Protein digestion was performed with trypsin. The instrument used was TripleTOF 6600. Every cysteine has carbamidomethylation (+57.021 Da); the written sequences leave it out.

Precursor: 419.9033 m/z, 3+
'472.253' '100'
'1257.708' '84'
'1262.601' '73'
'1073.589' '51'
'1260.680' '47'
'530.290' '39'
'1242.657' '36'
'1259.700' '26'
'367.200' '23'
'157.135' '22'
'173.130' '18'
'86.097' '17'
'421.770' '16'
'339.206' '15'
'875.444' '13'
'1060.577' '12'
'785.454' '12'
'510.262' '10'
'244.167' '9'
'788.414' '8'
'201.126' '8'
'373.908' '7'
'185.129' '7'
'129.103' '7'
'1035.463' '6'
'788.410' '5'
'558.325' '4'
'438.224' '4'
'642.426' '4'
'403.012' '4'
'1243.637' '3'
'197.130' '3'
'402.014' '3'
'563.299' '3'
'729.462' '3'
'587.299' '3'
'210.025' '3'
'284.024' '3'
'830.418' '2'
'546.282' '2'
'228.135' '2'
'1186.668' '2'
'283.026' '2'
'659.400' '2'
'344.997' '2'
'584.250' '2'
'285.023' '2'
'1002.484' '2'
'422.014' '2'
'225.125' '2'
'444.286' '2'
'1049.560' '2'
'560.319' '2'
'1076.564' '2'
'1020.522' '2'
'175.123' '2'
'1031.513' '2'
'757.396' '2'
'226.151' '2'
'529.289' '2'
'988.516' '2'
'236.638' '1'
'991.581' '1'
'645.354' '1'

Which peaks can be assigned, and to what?
immonium L/I = 86.097, y1-H2O = 129.103, a2 = 157.135, b2 = 185.129, y2 = 244.167, y4 = 444.286, y5 = 558.325, b6 = 587.299, y8 = 785.454, y10 = 1073.589, y11 = 1186.668, p = 1257.708

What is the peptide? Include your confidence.
AICKGGLNSLPK (confidence 99%)

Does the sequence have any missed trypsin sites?
1: after K4.

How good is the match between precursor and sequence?
The error is -2.4 ppm relative to the theoretical m/z of 419.9043.

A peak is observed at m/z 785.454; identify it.
m/z 785.454 is y8: the last 8 residues (GGLNSLPK), charge 1+.